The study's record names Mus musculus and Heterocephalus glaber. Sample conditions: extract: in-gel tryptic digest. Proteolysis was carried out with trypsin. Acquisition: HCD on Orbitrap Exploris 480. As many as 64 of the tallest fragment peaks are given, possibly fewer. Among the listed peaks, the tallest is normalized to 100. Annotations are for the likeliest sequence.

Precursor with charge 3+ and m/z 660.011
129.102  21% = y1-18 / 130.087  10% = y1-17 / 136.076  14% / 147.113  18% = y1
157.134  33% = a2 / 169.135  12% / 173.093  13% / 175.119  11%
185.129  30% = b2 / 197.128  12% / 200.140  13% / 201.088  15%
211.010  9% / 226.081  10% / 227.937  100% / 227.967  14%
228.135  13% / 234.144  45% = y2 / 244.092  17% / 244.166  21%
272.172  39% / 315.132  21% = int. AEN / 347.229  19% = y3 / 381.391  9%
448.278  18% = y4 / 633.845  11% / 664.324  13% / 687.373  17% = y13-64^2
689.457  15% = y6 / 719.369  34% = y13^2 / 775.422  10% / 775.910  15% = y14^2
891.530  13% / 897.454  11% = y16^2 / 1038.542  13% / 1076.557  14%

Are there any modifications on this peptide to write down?
Yes, the peptide has oxidation on M10.

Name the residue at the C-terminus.
Lysine (K).

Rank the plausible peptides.
- IAENLGDVQM(ox)SDKITISK, probability 0.99